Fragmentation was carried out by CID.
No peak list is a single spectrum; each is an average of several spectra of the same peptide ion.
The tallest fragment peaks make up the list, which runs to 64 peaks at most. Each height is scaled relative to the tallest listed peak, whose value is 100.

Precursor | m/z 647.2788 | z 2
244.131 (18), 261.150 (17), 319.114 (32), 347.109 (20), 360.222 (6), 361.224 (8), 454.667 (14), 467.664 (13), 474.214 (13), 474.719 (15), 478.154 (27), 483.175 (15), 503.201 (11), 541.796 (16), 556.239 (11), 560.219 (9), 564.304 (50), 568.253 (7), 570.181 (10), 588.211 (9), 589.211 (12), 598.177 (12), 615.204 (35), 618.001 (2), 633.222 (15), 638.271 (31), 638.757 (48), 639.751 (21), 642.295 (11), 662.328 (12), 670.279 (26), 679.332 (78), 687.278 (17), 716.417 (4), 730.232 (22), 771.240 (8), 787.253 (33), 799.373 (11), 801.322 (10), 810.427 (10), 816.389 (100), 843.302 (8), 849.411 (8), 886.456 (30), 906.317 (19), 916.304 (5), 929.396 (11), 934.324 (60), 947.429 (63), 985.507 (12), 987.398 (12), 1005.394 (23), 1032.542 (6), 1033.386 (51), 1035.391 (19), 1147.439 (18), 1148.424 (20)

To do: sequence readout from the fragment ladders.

Neutral precursor mass: 1292.543 Da, from m/z 647.2788 at charge 2+.

In the y series, reading runs from the C-terminus and begins at water plus a proton (19.018):
y2 261.150: +242.132 = a mass that would fit E + L/I, or K + N
y3 360.222: +99.072 = V
y5 564.304: +204.082 = a mass that would fit F + G
y6 679.332: +115.028 = perhaps D
y7 816.389: +137.057 = H
y8 947.429: +131.040 = M
What is left from the last y ion to MH+: 346.12 = a gap, not read here

b fragments, read from the N-terminus, starting with one proton (1.007):
b? 347.109: +346.102 = a gap, not read here
b? 478.154: +131.045 = M
b? 615.204: +137.050 = H
b? 730.232: +115.028 = perhaps D
b? 787.253: +57.021 = G
b? 934.324: +147.071 = F
b? 1033.386: +99.062 = V
b? 1147.439: +114.053 = N
Beyond the last b ion, up to the whole peptide (MH+, less water): 128.10 = K

Sequence with mass gaps: <gap 346.102>MH<gap 115.028>GFVNK.

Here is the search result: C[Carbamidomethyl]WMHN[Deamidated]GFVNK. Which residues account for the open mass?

C[Carbamidomethyl]W weighs 346.110, for the gap of 346.102.
N[Deamidated] weighs 115.027, for the gap of 115.028.
Calculated mass 1292.543 Da; observed 1292.543 Da.

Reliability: 99%
Identified fragments:
  816.389 y7
  679.332 y6
  947.429 y8
  934.324 b7
  1033.386 b8
  564.304 y5
  638.757 precursor-NH3++
  615.204 b4
  787.253 b6
  319.114 a2
  638.271 precursor-H2O++
  478.154 b3
  1005.394 a8
  730.232 b5
  347.109 b2
  1148.424 b9 isotope
  906.317 a7
  244.131 y2-NH3
  1147.439 b9
  261.150 y2
  474.719 y8++ isotope
  474.214 y8++
  467.664 b7++
  799.373 y7-NH3
  360.222 y3
  916.304 b7-H2O